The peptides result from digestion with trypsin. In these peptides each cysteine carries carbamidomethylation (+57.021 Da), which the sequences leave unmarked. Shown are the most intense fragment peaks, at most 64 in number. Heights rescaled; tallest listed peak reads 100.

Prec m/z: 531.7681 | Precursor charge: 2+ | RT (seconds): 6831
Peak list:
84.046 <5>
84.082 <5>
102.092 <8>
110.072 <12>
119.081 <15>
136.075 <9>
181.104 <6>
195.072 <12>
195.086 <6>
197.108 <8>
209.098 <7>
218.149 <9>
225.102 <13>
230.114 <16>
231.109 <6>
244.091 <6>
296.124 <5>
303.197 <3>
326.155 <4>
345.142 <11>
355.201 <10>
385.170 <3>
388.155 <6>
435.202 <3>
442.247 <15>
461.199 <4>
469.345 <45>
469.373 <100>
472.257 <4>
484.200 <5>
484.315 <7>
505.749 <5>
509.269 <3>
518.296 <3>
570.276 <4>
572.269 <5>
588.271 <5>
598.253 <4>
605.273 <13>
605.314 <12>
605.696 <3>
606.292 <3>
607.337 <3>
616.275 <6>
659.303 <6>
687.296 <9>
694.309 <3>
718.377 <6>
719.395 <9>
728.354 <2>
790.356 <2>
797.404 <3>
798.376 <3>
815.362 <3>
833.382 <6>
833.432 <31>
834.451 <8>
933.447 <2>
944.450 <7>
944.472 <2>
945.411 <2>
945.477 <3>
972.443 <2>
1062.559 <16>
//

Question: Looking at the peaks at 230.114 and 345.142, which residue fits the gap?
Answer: Taking the difference yields 115.028, in agreement with aspartate (D), residue mass 115.027.

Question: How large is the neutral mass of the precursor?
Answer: 1061.522 Da, obtained as 2 × (m/z − 1.00728).

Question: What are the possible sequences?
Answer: TQDLYSHAK
How sure: 0.99

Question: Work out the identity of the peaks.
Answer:
immonium Q-NH3: 84.046
immonium K-NH3: 84.082
immonium H: 110.072
immonium Y: 136.075
y2: 218.149
b2: 230.114
b3: 345.142
y3: 355.201
y4: 442.247
y5-NH3: 588.271
y5: 605.314
y6: 718.377
y7: 833.432
y8-NH3: 944.450

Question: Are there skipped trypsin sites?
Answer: No missed sites.

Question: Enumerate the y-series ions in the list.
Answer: y2, y3, y4, y5, y6 and y7.

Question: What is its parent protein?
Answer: Metalloendopeptidase (bmp1.S, B7ZS79), residues 861 to 869; number of other genes with the same peptide: 2.